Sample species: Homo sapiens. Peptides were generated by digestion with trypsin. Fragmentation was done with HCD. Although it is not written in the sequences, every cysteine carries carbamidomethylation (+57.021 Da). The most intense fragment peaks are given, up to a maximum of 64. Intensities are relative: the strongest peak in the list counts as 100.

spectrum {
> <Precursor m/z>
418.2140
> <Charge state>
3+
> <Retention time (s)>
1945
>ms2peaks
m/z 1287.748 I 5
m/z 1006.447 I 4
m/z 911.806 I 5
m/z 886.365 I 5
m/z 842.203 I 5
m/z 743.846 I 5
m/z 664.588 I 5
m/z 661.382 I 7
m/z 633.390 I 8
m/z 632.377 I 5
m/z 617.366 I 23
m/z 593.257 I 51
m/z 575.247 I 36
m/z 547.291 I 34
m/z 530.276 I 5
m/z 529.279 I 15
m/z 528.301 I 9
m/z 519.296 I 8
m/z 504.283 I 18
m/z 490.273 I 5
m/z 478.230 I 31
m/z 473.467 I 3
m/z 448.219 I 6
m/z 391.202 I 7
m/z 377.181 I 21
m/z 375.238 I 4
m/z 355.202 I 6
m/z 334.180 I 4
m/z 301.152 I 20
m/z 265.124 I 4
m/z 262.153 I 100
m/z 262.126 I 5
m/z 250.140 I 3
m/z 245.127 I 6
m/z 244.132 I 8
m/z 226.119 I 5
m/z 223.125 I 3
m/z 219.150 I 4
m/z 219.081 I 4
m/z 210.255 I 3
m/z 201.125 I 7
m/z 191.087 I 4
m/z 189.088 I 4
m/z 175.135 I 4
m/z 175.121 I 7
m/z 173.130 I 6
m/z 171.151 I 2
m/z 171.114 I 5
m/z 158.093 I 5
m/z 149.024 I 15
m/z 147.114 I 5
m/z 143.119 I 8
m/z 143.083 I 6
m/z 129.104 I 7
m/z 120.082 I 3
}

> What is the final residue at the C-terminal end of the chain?
R (arginine).

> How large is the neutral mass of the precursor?
That works out to 1251.620 Da: (m/z − 1.00728) × 3.

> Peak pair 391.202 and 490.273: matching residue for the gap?
Gap 99.071: valine (V), residue mass 99.068.

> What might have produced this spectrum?
KDFVGLDTDSR
Conf.: 99%
Next best: n/a

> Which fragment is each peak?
{"175.121": "y1", "262.153": "y2", "377.181": "y3", "478.230": "y4", "593.257": "y5", "244.132": "b2", "391.202": "b3", "490.273": "b4", "547.291": "b5", "158.093": "y1-17", "245.127": "y2-17", "575.247": "y5-18", "226.119": "b2-18", "529.279": "b5-18", "519.296": "a5", "143.119": "int(GL-28)", "171.114": "int(GL)", "120.082": "imm F"}

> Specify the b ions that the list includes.
b2, b3, b4 and b5.

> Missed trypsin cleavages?
Yes, 1: after K1.

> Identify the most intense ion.
m/z 262.153 is identified as y2, representing the last 2 residues (SR), charge 1+.